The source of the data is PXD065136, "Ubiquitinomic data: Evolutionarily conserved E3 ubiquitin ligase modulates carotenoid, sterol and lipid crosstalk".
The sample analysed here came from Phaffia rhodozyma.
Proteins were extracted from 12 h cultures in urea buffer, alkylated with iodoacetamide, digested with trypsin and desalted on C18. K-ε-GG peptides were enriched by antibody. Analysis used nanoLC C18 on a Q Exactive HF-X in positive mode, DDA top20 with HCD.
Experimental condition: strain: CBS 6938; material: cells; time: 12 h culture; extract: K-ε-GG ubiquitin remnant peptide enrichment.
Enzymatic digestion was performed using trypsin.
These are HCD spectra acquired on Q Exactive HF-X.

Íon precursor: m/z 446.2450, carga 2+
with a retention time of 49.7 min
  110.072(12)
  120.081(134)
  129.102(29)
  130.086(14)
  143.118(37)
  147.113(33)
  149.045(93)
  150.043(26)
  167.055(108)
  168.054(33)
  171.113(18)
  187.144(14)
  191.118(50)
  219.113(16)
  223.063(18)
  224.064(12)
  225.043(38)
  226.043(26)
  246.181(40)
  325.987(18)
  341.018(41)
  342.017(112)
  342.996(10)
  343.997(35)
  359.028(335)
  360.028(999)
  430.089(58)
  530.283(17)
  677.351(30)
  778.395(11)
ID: LTFAHFR (0.90)
Modified residues: none
Elemental formula: C43H62N12O9
Precursor mass error: -0.9 ppm
Bond coverage: 3 of 6
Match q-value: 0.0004
Taxon: Phaffia rhodozyma
Observed mass: 890.475 Da
Order not fixed by the main ion series: A4-R7
Explained peaks:
  110.072(12) imm H
  120.081(134) imm F
  129.102(29) n/a
  130.086(14) n/a
  143.118(37) n/a
  147.113(33) n/a
  149.045(93) n/a
  150.043(26) n/a
  167.055(108) n/a
  168.054(33) n/a
  171.113(18) n/a
  187.144(14) a2
  191.118(50) n/a
  219.113(16) n/a
  223.063(18) n/a
  224.064(12) n/a
  225.043(38) n/a
  226.043(26) n/a
  246.181(40) n/a
  325.987(18) n/a
  341.018(41) n/a
  342.017(112) n/a
  342.996(10) n/a
  343.997(35) n/a
  359.028(335) n/a
  360.028(999) n/a
  430.089(58) n/a
  530.283(17) y4
  677.351(30) y5
  778.395(11) y6